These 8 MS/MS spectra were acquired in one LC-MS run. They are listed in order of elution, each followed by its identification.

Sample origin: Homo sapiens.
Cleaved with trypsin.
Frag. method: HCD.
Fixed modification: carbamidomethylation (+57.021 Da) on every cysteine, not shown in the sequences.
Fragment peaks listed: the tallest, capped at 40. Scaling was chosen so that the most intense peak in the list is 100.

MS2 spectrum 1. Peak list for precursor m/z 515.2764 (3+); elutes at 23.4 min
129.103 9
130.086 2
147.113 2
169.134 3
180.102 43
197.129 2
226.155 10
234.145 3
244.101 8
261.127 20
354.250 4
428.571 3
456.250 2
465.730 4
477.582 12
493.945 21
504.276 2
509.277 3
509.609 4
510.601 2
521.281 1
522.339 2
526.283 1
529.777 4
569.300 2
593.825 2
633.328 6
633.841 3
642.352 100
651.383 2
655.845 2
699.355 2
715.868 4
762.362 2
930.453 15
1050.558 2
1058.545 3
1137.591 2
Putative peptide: IM(+15.99)PKKPAEEGNVSK
Estimated confidence: 0.99
Assigned peaks: 129.103 [y1-H2O+]; 130.086 [y1-NH3+]; 147.113 [y1+]; 197.129 [b2-CH4SO+]; 226.155 [int(PK)]; 234.145 [y2+]; 261.127 [b2+]; 354.250 [int(PKK)]; 428.571 [y12+++]; 456.250 [b8++]; 465.730 [y9++]; 477.582 [y13+++]; 493.945 [p-CH4SO+++]; 504.276 [y5+]; 509.277 [p-H2O+++]; 509.609 [p-H2O+++ isotope]; 522.339 [int(PKKPA)]; 529.777 [y10++]; 593.825 [y11++]; 633.841 [y12-NH3++]; 642.352 [y12++]; 651.383 [int(PKKPAE)]; 655.845 [b12++]; 699.355 [b13++]; 715.868 [y13++]; 762.362 [y7+]; 930.453 [y9+]; 1058.545 [y10+]

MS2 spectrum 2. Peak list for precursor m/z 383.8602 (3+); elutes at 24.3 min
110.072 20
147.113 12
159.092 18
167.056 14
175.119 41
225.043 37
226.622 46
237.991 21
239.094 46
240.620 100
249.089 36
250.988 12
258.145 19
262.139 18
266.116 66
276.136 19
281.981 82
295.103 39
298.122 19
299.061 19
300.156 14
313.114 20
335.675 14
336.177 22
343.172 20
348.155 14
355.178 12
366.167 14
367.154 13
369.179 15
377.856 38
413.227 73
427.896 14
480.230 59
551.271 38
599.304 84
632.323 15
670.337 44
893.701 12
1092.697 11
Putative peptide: RGEHAWTHR
Estimated confidence: 0.99
Assigned peaks: 110.072 [H immonium]; 159.092 [W immonium]; 175.119 [y1+]; 240.620 [b4++]; 276.136 [b5++]; 300.156 [y4++]; 335.675 [y5++]; 343.172 [b3+]; 369.179 [b6++]; 377.856 [p-H2O+++]; 413.227 [y3+]; 480.230 [b4+]; 551.271 [b5+]; 599.304 [y4+]; 670.337 [y5+]

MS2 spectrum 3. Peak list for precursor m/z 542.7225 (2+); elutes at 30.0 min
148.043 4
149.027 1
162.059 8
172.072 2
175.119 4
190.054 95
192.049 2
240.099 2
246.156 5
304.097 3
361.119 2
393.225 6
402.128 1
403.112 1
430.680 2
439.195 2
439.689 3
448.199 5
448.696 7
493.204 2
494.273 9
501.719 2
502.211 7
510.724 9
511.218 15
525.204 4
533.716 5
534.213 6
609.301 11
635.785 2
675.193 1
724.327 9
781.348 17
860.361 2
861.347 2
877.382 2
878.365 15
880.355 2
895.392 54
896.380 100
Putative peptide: (+42.01)-M(+15.99)NGDDTFAR
Estimated confidence: 0.99
Assigned peaks: 162.059 [a1+]; 172.072 [int(NG)]; 175.119 [y1+]; 190.054 [b1+]; 240.099 [b2-CH4SO+]; 246.156 [y2+]; 304.097 [b2+]; 361.119 [b3+]; 393.225 [y3+]; 402.128 [int(NGDD)]; 439.195 [y8-H2O++]; 439.689 [y8-NH3++]; 448.199 [y8++]; 494.273 [y4+]; 510.724 [p-CH4SO++]; 533.716 [p-H2O++]; 534.213 [p-NH3++]; 609.301 [y5+]; 675.193 [b6-NH3+]; 724.327 [y6+]; 781.348 [y7+]; 877.382 [y8-H2O+]; 878.365 [y8-NH3+]; 895.392 [y8+]

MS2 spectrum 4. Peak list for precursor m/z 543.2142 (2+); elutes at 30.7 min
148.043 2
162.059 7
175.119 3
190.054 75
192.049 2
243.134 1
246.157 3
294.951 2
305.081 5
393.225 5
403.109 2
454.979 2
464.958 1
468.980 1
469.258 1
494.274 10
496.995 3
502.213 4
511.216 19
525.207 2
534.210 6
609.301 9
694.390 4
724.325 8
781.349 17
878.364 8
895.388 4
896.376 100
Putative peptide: (+43.01)-M(+15.99)NGDDTFAR
Estimated confidence: 0.90
Assigned peaks: 175.119 [y1+]; 246.157 [y2+]; 393.225 [y3+]; 494.274 [y4+]; 534.210 [p-H2O++]; 609.301 [y5+]; 724.325 [y6+]; 781.349 [y7+]; 878.364 [y8-NH3+]; 895.388 [y8+]

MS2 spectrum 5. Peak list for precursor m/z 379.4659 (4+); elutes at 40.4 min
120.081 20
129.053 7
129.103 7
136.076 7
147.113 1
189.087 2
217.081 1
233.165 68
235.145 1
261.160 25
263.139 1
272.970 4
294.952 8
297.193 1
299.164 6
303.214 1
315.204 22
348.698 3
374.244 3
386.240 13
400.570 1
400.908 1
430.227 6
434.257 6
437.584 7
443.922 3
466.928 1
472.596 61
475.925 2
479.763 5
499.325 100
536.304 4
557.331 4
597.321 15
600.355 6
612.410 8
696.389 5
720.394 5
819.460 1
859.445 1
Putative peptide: VSEKIVYVYMKR
Estimated confidence: 0.99
Assigned peaks: 136.076 [Y immonium]; 299.164 [y4++]; 303.214 [y2+]; 348.698 [y5++]; 400.570 [y9+++]; 400.908 [y9+++ isotope]; 430.227 [y6++]; 434.257 [y3+]; 472.596 [y11+++]; 479.763 [y7++]; 536.304 [y8++]; 557.331 [b5+]; 597.321 [y4+]; 600.355 [y9++]; 696.389 [y5+]; 819.460 [b7+]; 859.445 [y6+]

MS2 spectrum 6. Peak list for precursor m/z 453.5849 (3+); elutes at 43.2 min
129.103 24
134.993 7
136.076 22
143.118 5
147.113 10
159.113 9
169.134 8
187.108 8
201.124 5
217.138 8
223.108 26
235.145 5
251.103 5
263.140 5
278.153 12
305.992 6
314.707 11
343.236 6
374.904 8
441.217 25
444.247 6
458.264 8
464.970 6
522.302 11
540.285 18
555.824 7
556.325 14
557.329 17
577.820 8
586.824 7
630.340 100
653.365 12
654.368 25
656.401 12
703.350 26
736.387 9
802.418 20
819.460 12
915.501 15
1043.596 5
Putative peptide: VSEKIVYVYMK
Estimated confidence: 0.99
Assigned peaks: 129.103 [y1-H2O+]; 136.076 [Y immonium]; 147.113 [y1+]; 159.113 [a2+]; 187.108 [b2+]; 235.145 [int(VY-CO)]; 263.140 [int(VY)]; 278.153 [y2+]; 441.217 [y3+]; 444.247 [b4+]; 458.264 [int(SEKI)]; 522.302 [y8++]; 540.285 [y4+]; 557.329 [b5+]; 577.820 [y9-H2O++]; 586.824 [y9++]; 630.340 [y10++]; 656.401 [b6+]; 703.350 [y5+]; 802.418 [y6+]; 819.460 [b7+]; 915.501 [y7+]; 1043.596 [y8+]

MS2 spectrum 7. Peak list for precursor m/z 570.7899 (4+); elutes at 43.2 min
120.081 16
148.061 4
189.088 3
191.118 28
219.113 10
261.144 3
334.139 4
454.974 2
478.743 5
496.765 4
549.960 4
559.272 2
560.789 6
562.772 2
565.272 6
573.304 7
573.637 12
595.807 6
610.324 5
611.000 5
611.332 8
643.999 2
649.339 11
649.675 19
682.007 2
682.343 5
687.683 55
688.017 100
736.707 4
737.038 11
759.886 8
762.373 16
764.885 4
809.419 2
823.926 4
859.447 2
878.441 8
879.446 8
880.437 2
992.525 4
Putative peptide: AFDDIAKYFSKKEWEKM(+15.99)K
Estimated confidence: 0.85
Assigned peaks: 120.081 [F immonium]; 191.118 [a2+]; 219.113 [b2+]; 334.139 [b3+]; 549.960 [y12+++]; 573.637 [y13+++]; 611.332 [y14+++]; 649.675 [y15+++]; 688.017 [y16+++]; 737.038 [y17+++]

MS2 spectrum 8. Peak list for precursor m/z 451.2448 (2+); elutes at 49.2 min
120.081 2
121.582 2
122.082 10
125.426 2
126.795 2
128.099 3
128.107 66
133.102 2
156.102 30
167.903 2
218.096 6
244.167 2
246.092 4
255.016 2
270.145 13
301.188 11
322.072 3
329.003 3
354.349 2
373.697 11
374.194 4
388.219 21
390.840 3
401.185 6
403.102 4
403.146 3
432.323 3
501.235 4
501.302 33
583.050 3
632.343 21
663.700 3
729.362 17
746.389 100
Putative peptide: (+42.01)-INMISGPK
Estimated confidence: 0.99
Assigned peaks: 128.107 [a1+]; 156.102 [b1+]; 218.096 [int(NM-CO)]; 244.167 [y2+]; 246.092 [int(NM)]; 270.145 [b2+]; 301.188 [y3+]; 373.697 [y7++]; 388.219 [y4+]; 401.185 [b3+]; 501.302 [y5+]; 632.343 [y6+]; 729.362 [y7-NH3+]; 746.389 [y7+]